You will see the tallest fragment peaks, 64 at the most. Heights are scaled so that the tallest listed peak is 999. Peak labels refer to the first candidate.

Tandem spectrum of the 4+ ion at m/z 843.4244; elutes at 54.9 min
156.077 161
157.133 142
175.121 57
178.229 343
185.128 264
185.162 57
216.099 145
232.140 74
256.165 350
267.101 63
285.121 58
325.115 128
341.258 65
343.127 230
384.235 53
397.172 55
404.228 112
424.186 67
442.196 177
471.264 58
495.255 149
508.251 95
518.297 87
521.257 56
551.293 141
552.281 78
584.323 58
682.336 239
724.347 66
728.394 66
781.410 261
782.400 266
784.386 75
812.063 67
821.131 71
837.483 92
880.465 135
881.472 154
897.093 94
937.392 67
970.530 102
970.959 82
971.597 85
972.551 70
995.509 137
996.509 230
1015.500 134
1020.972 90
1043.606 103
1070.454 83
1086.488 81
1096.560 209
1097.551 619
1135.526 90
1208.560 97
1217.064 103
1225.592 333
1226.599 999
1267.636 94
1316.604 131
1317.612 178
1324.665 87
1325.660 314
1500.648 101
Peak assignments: 156.077 y1 +H | 285.121 y2 +E | 495.255 y4 +PI | 1015.500 y9 | 508.251 y9^2 | 1316.604 y12 +GED | 1135.526 y21^2 | 1217.064 y22^2 +Y | 185.128 b2 +LA | 256.165 b3 +A | 1208.560 y22-NH3^2 | 157.133 a2 | 1317.612 y12 M+1
Sequence: LAALSQVGVVYVMTHDSVALGEDGPTHQPIEH, probability 90%
Elemental formula: C148H232N40O48S | Calculated mass: 3369.6663 Da | Mass error: +0.6 ppm | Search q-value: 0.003 | Protein match: Uncharacterized protein (I4F81_011448, A0ACC3CFC2) | Residues: 519-550 | Neutral mass: 3369.668 Da | Specificity: one end was not made by the enzyme | Residues the ladder does not order: L1-A2, L4-V10, V12-L20, G21-D23, G24-Q28, P29-I30

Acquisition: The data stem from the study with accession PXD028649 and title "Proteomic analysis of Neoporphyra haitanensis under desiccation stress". The origin of the sample is Pyropia haitanensis. Sample details: material: thalli; treatment: desiccation to 5% relative water content. Digestion of the proteins employed trypsin. The mass spectrometer used was Orbitrap Fusion Lumos, with HCD as the fragmentation method.